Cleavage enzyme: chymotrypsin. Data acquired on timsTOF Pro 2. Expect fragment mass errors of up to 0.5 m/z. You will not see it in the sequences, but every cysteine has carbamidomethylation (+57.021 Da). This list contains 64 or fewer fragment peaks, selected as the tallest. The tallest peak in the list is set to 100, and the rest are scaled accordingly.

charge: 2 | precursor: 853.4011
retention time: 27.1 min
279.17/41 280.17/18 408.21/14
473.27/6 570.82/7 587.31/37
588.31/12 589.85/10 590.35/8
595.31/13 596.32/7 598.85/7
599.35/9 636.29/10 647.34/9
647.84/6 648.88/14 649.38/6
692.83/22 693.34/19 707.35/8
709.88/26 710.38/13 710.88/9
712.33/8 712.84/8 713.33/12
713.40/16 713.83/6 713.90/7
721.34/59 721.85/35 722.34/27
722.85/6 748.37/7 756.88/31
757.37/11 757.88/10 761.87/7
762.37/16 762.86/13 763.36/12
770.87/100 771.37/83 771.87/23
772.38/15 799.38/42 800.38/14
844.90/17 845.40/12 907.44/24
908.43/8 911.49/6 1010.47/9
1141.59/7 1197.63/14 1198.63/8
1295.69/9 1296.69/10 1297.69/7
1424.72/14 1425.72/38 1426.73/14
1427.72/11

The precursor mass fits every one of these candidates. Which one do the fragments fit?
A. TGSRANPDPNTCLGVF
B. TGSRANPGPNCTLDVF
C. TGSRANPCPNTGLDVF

Answer: A
How many b and y ions does each candidate match? 10 for A, 4 for B and 4 for C.

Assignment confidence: very strong, 99%
Annotation: 473.27 -> b5, 587.31 -> b6, 588.31 -> b6 iso1, 595.31 -> y5, 636.29 -> b12++, 692.83 -> b13++, 721.34 -> b14++, 770.87 -> b15++, 799.38 -> b8, 800.38 -> b8 iso1, 907.44 -> y8, 908.43 -> y8 iso1, 1010.47 -> b10, 1424.72 -> b14-NH3